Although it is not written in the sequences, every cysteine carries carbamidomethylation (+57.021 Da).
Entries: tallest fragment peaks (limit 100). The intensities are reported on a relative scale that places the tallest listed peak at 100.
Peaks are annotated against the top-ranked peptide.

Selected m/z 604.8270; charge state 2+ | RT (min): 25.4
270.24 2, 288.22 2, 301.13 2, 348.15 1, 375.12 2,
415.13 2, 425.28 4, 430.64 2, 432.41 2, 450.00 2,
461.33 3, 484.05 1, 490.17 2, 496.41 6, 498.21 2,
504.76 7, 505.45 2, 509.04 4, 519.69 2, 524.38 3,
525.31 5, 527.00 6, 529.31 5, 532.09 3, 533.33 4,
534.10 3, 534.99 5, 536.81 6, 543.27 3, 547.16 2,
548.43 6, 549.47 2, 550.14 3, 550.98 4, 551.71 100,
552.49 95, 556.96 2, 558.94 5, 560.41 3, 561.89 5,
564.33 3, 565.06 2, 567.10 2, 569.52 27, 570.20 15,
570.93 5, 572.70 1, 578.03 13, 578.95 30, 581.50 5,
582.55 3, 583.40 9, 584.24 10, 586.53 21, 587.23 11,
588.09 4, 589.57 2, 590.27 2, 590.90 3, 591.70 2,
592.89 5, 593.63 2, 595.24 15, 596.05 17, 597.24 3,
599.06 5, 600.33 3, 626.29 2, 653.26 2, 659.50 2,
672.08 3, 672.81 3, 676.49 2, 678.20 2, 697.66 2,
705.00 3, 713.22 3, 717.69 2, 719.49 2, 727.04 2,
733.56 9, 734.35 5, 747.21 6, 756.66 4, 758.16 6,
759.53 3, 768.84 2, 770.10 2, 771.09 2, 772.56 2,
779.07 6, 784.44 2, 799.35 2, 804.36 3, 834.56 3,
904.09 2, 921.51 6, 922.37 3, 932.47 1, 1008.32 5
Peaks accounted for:
  425.28 y3 +HIR
  496.41 y4 +A
  595.24 y5 +V
  784.44 b7
  596.05 parent-H2O^2
Best match: LSSYYVAHIR, probability 0.90
PTMs: none
Formula: C56H85N15O15
Monoisotopic mass: 1207.6350 Da
Bond coverage: 3 of 9
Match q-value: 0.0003

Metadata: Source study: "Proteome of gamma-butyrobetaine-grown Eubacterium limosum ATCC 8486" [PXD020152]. Sample origin: Eubacterium limosum. Conditions of this sample: strain: ATCC 8486; genome: CP019962.1; material: cells; treatment: gamma-butyrobetaine as growth substrate; dose: 50 mM; medium: defined anaerobic low salt medium. Digestion of the proteins employed trypsin. MS instrument: Orbitrap Fusion. Fragment tolerance: 0.5 m/z.